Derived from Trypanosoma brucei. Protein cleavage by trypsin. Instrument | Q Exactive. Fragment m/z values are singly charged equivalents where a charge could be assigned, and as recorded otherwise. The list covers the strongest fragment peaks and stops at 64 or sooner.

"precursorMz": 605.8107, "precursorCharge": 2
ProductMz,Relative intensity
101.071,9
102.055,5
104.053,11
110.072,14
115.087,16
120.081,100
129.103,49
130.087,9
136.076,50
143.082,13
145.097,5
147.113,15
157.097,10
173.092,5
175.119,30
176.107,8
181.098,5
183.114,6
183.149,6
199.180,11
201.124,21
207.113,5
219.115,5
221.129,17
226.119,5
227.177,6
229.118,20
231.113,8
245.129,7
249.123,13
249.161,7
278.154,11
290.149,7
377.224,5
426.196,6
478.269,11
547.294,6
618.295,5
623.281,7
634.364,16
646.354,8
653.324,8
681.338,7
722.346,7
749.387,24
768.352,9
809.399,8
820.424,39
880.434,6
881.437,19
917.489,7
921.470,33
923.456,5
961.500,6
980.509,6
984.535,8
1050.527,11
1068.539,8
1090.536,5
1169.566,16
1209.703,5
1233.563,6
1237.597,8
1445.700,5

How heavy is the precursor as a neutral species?
Applying (m/z − 1.00728) × 2 yields 1209.607 Da.

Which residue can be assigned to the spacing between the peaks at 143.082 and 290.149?
The gap is 147.067, which matches phenylalanine (F), residue mass 147.068.

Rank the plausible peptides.
- AAFTADGVTVMK	0.99

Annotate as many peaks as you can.
- 104.05: imm. M
- 115.09: a2
- 120.08: imm. F
- 129.10: y1-H2O
- 130.09: y1-NH3
- 143.08: b2
- 147.11: y1
- 278.15: y2
- 290.15: b3
- 377.22: y3
- 478.27: y4
- 634.36: y6
- 749.39: y7
- 820.42: y8
- 921.47: y9
- 1050.53: y10-H2O
- 1068.54: y10

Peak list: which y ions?
y1, y2, y3, y4, y6, y7, y8, y9 and y10.

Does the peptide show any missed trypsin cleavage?
None present.

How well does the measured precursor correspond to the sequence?
Calculation gives m/z 605.8105, hence an error of +0.4 ppm.

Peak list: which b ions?
b2 and b3.